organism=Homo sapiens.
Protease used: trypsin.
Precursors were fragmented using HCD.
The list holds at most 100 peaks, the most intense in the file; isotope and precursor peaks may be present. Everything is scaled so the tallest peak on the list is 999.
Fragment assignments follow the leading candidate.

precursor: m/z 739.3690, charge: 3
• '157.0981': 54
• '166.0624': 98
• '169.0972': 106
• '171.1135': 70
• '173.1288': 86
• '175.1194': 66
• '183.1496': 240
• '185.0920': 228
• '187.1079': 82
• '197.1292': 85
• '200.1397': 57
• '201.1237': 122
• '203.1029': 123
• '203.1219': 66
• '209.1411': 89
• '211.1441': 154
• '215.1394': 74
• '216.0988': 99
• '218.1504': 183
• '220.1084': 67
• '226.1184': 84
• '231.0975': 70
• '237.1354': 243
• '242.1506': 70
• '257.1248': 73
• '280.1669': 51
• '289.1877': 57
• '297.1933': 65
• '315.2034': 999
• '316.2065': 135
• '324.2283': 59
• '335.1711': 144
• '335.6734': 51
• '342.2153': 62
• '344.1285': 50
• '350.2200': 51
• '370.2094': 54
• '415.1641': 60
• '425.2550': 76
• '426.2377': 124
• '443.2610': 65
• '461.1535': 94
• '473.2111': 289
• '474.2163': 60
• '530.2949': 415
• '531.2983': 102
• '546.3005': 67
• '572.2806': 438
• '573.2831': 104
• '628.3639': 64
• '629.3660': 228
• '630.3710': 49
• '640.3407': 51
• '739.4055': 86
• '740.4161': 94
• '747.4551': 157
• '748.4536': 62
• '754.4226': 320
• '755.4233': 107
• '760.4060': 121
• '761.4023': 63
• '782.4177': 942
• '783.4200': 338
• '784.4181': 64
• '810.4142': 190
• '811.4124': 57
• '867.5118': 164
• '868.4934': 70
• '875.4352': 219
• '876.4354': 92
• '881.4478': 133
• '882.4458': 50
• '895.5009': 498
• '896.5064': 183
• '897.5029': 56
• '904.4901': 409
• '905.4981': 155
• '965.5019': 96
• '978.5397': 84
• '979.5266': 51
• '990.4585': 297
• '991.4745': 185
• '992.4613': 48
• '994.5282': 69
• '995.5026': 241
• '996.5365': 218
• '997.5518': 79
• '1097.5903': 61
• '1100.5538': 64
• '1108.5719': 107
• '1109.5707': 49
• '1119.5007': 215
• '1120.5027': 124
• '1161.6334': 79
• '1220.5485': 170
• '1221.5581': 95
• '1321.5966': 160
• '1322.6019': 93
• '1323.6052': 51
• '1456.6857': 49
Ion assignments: 169.0972 -> int(PA); 183.1496 -> int(PI-CO); 185.0920 -> int(TT-H2O); 187.1079 -> int(VS); 197.1292 -> int(VP); 200.1397 -> y2-H2O; 201.1237 -> y2-NH3; 203.1029 -> int(TT); 211.1441 -> int(PI); 215.1394 -> int(LT); 216.0988 -> int(SQ); 218.1504 -> y2; 226.1184 -> int(QP); 231.0975 -> int(TE); 297.1933 -> y3-H2O; 315.2034 -> y3; 316.2065 -> y3 13C; 324.2283 -> int(PIL); 335.1711 -> b7++; 335.6734 -> b7++ 13C; 425.2550 -> y4-H2O; 426.2377 -> y4-NH3; 443.2610 -> y4; 461.1535 -> int(TEDD); 473.2111 -> b5; 474.2163 -> b5 13C; 530.2949 -> y5; 531.2983 -> y5 13C; 572.2806 -> b6; 573.2831 -> b6 13C; 629.3660 -> y6; 630.3710 -> y6 13C; 754.4226 -> a8; 755.4233 -> a8 13C; 760.4060 -> y7; 761.4023 -> y7 13C; 782.4177 -> b8; 783.4200 -> b8 13C; 784.4181 -> b8 13C2; 867.5118 -> a9; 875.4352 -> y8; 876.4354 -> y8 13C; 895.5009 -> b9; 896.5064 -> b9 13C; 897.5029 -> b9 13C2; 978.5397 -> b10-H2O; 979.5266 -> b10-NH3; 990.4585 -> y9; 1097.5903 -> b11; 1119.5007 -> y10; 1120.5027 -> y10 13C; 1220.5485 -> y11; 1221.5581 -> y11 13C; 1321.5966 -> y12; 1322.6019 -> y12 13C; 1323.6052 -> y12 13C2; 1456.6857 -> b14
Matches:
1. GSRGDVPILTTEDDMVSQPAK 99%
Modified residues: none | Chemical formula: C92H154N26O35S | Calculated mass: 2215.0791 Da | Precursor error: +2.8 ppm | Cleavages seen: 15 of 20 | From protein: Metaxin-3 (MTX3, Q5HYI7) | Protein positions: 48-68 | Protein's organism: Homo sapiens | Order not fixed by the main ion series: G1-D5, A20-K21